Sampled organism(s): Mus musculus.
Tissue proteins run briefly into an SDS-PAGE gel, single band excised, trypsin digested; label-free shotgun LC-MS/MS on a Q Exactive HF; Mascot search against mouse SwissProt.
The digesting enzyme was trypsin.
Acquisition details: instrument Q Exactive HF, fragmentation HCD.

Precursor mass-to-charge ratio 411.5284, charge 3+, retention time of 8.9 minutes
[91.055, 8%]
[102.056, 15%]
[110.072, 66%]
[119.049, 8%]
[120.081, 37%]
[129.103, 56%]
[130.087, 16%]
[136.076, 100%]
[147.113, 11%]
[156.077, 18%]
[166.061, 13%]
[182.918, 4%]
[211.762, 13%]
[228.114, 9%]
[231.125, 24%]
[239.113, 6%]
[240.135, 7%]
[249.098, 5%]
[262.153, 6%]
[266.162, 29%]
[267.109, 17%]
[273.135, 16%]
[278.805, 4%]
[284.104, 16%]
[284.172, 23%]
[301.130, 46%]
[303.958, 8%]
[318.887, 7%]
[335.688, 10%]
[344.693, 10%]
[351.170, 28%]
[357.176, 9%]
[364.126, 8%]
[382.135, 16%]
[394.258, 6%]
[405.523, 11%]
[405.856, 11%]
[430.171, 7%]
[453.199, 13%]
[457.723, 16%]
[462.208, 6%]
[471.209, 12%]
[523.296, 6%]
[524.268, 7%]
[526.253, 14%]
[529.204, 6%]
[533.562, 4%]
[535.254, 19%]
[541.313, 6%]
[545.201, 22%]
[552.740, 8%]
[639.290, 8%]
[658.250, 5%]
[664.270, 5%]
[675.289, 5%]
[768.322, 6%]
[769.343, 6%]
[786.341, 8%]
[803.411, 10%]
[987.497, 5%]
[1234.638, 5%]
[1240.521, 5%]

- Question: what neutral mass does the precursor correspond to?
  Evaluating 3 × (m/z − 1.00728) gives 1231.563 Da.

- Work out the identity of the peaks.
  [(136.076, "Y immonium"), (110.072, "H immonium"), (129.103, "y1-H2O"), (301.130, "b2"), (120.081, "F immonium"), (266.162, "y2-H2O"), (284.172, "y2"), (545.201, "b4"), (535.254, "y8^2+"), (267.109, "internal-HE"), (382.135, "internal-HED"), (273.135, "a2"), (130.087, "y1-NH3"), (457.723, "y7-H2O^2+"), (102.056, "E immonium"), (526.253, "y8-H2O^2+"), (405.856, "precursor-NH3^3+"), (405.523, "precursor-H2O^3+"), (147.113, "y1"), (803.411, "y6"), (335.688, "y5-H2O^2+"), (344.693, "y5^2+"), (357.176, "y8^3+"), (364.126, "internal-HED-H2O"), (430.171, "b3"), (523.296, "y4-H2O"), (529.204, "internal-HEDF"), (541.313, "y4"), (262.153, "y4-H2O^2+"), (394.258, "y3-H2O"), (239.113, "internal-HE-CO"), (249.098, "internal-HE-H2O")]

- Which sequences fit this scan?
  YHEDFEKHK
Match confidence: high, 99%
Competing matches: -